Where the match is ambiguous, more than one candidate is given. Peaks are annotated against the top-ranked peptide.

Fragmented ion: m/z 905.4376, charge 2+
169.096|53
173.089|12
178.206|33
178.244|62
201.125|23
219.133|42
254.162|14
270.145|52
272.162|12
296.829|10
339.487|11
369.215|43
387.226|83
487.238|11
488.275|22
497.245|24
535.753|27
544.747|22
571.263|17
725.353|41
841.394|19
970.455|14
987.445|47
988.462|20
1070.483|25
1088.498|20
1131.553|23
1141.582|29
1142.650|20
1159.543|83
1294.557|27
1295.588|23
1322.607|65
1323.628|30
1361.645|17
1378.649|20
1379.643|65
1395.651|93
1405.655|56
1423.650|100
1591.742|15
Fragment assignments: 169.096 -> PA internal | 201.125 -> y2-H2O | 219.133 -> y2 | 254.162 -> b2 | 270.145 -> TPA internal | 272.162 -> y3-H2O | 369.215 -> y4-H2O | 387.226 -> y4 | 488.275 -> y5 | 497.245 -> b5 | 535.753 -> b10-H2O++ | 544.747 -> b10++ | 571.263 -> b11-H2O++ | 725.353 -> b7 | 987.445 -> b9 | 1070.483 -> b10-H2O | 1088.498 -> b10 | 1159.543 -> b11 | 1322.607 -> b12 | 1395.651 -> a13 | 1405.655 -> b13-H2O | 1423.650 -> b13 | 1591.742 -> b15
Sequence: RPAGDLDFDTAYTPATV
Posterior probability: 99%
Mods: none
Elemental formula: C80H120N20O28
Theoretical neutral mass: 1808.8581 Da
Explained intensity: 69%
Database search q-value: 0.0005
From protein: Uncharacterized protein (I4F81_004694, A0ACC3BW47)
Protein positions: 252-268
Observed mass: 1808.861 Da

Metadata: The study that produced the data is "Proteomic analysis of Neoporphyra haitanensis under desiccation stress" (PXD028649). Organism(s): Pyropia haitanensis. Recorded for this sample: material: thalli; treatment: desiccation to 5% relative water content. enzyme=trypsin. MS/MS on Orbitrap Fusion Lumos, fragmentation by HCD.